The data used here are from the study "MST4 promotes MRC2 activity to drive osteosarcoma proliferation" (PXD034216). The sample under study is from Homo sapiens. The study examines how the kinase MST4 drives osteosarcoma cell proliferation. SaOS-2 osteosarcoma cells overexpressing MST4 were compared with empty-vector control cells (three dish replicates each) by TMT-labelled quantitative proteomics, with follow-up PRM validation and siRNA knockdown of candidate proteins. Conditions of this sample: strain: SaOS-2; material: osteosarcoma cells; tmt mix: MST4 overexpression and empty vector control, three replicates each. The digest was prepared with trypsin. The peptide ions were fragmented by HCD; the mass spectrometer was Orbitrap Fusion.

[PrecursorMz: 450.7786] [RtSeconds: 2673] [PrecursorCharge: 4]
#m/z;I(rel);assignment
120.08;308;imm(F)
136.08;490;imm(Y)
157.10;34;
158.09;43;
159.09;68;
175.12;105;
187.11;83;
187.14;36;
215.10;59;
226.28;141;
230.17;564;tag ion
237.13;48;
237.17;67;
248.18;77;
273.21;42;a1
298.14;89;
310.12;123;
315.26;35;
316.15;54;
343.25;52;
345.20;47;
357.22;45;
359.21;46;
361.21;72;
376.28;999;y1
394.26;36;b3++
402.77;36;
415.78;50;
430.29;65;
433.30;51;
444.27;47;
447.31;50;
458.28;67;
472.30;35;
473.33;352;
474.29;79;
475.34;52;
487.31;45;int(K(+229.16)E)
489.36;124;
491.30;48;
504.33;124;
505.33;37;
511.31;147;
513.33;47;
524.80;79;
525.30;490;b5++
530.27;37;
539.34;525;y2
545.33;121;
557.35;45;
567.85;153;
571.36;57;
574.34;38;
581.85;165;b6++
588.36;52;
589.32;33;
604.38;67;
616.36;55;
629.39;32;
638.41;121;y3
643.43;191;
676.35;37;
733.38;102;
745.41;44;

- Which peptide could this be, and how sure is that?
  (+229.16)-AK(+229.16)EDFLVYK(+229.16)
Assignment confidence: 0.90
Runners-up: n/a

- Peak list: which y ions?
  y1, y2 and y3.

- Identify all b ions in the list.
  b3, b5 and b6.

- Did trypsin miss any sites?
  The enzyme failed to cut after K2, giving a count of 1.